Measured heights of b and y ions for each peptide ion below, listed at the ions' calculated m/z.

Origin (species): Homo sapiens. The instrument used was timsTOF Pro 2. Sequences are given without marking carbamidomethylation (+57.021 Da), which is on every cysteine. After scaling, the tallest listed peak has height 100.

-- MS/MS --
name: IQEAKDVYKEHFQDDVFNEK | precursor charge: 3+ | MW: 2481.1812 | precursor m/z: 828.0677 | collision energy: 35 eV
peak_mz,Relative intensity,assignment
276.1554,64,y2
602.8140,99,b10(2+)
636.3351,47,y5
639.7911,100,y10(2+)
744.8777,75,b12(2+)
751.3621,47,y6
784.4199,71,b7
947.4833,43,b8
973.4681,91,b16(2+)
994.4476,36,y8
1047.0023,18,b17(2+)
1056.5052,14,y17(2+)
1075.5782,54,b9
1121.0266,7,y18(2+)
1141.5160,71,y9
1168.5452,73,b19(2+)

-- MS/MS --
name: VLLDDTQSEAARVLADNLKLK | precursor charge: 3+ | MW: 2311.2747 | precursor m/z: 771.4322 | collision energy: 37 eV
peak_mz,Relative intensity,assignment
213.1598,38,b2
260.1969,36,y2
326.2438,38,b3
441.2708,22,b4
457.7871,47,y8(2+)
556.2977,48,b5
656.4090,59,y12(2+)
699.8648,35,b13(2+)
720.9303,53,y13(2+)
756.4069,58,b14(2+)
764.4463,62,y14(2+)
785.4040,22,b7
828.4756,46,y15(2+)
878.9995,61,y16(2+)
914.5670,20,y8
936.5129,35,y17(2+)
994.0264,62,y18(2+)
1050.5684,100,y19(2+)
1107.1105,22,y20(2+)
1398.7223,18,b13

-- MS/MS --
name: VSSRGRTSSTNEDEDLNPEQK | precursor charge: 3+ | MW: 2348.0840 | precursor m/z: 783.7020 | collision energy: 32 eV
peak_mz,Relative intensity,assignment
430.2408,85,b4
501.2668,63,y4
689.3213,100,b13(2+)
728.3937,38,y6
753.8426,34,b14(2+)
924.9196,73,b17(2+)
1087.4902,56,y9
1101.9966,43,b20(2+)

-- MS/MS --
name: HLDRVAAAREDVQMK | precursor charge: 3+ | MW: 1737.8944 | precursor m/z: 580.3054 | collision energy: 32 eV
peak_mz,Relative intensity,assignment
278.1533,48,y2
366.1772,47,b3
505.2803,42,y4
522.2783,20,b4
609.3190,6,y11(2+)
617.8180,51,b11(2+)
667.3522,82,b12(2+)
687.3695,65,y12(2+)
692.3839,70,b6
731.3815,100,b13(2+)
749.3498,37,y6
796.9017,60,b14(2+)
801.4250,53,y14(2+)
1047.5251,16,y9

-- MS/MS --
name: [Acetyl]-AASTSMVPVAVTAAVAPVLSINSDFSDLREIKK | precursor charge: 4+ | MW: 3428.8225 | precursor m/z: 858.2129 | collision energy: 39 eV
peak_mz,Relative intensity,assignment
194.6496,5,y3(2+)
460.2038,100,b5
568.3271,53,y9(2+)
591.2443,37,b6
690.3127,54,b7
726.3781,49,y12(2+)
786.5196,33,y6
957.4710,40,b10
981.0388,77,y17(2+)
1016.5573,53,y18(2+)
1056.5394,12,b11
1066.0916,87,y19(2+)
1101.6101,65,y20(2+)
1137.1287,53,y21(2+)
1187.6525,39,y22(2+)
1228.6241,28,b13
1250.6740,35,y10
1272.7052,27,y24(2+)
1370.7659,82,y26(2+)

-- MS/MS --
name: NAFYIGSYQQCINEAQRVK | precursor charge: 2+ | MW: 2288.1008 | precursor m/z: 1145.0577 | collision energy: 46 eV
peak_mz,Relative intensity,assignment
402.2823,96,y3
601.3780,100,y5
609.3031,54,b5
666.3246,77,b6
730.4206,73,y6
753.3566,63,b7
844.4636,63,y7
1044.4785,87,b9
1245.6368,60,y10
1536.7588,86,y12
1680.8123,65,y14

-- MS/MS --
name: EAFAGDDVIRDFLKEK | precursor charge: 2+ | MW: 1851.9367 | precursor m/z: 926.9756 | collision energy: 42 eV
peak_mz,Relative intensity,assignment
276.1554,54,y2
348.1554,54,b3
404.2504,84,y3
517.3344,48,y4
591.2409,100,b6
664.4028,56,y5
935.5309,62,y7
1074.5215,43,b10
1189.5483,32,b11
1262.7103,38,y10
1434.7587,55,y12
1449.7009,32,b13
1577.7958,69,b14

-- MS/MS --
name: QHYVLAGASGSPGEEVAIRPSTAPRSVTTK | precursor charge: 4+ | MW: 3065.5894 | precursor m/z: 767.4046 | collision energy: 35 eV
peak_mz,Relative intensity,assignment
429.1881,16,b3
528.2565,86,b4
742.9308,46,y14(2+)
769.3992,37,b7
792.4650,57,y15(2+)
840.4363,35,b8
856.9863,57,y16(2+)
927.4683,91,b9
960.5473,46,y9
984.4897,79,b10
1047.5793,69,y10
1070.5715,100,y21(2+)
1071.5217,34,b11